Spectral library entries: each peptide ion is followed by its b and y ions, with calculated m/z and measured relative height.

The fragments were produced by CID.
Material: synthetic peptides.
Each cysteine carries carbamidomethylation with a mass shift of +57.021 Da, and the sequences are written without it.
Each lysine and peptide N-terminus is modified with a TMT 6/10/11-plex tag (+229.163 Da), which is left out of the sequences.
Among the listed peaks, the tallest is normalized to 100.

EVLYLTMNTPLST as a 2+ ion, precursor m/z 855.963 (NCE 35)
359.21	2	b1
417.23	44	y4
458.28	5	b2
518.28	11	y5
571.37	17	b3
632.33	11	y6
734.43	30	b4
763.37	18	y7
864.41	7	y8
948.56	35	b6
977.50	11	y9
1079.60	29	b7
1140.56	10	y10
1193.64	22	b8
1253.64	2	y11
1294.69	100	b9
1504.83	5	b11

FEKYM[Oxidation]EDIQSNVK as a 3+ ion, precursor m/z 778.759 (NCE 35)
376.28	26	y1
377.24	7	b1
402.74	3	y5++
432.27	6	b3++
459.28	2	y6++
475.34	11	y2
506.28	8	b2
513.80	10	b4++
587.32	5	b5++
589.39	17	y3
651.84	11	b6++
654.84	1	y9++
676.42	45	y4
709.36	100	b7++
736.37	5	y10++
765.90	11	b8++
804.48	23	y5
829.93	33	b9++
863.54	2	b3
873.44	10	b10++
915.00	9	y11++
917.56	58	y6
930.47	16	b11++
979.52	15	y12++
1026.60	2	b4
1032.59	9	y7
1161.63	2	y8
1417.71	1	b7
1530.79	1	b8

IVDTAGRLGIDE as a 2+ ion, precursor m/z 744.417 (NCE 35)
442.32	4	b2
471.78	6	b7++
528.32	1	b8++
556.83	3	b9++
557.35	37	b3
613.38	5	b10++
658.40	3	b4
670.89	100	b11++
729.43	3	b5
759.40	2	y7
786.46	2	b6
830.44	2	y8
931.48	34	y9
1046.51	7	y10

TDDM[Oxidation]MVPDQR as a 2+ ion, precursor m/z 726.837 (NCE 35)
303.18	75	y2
331.22	1	b1
446.24	13	b2
515.26	4	y4
561.27	40	b3
614.33	3	y5
708.31	25	b4
839.35	3	b5
892.40	32	y7
938.42	16	b6
1007.43	11	y8
1122.46	2	y9
1150.50	100	b8
1278.55	6	b9

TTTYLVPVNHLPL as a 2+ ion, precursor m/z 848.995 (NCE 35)
533.31	1	b3
678.38	70	b10++
683.89	2	y12++
734.92	100	b11++
783.45	4	b12++
789.46	5	y7
809.46	3	b5
908.53	24	b6
1104.65	3	b8
1218.69	6	b9
1355.75	1	b10
1468.84	1	b11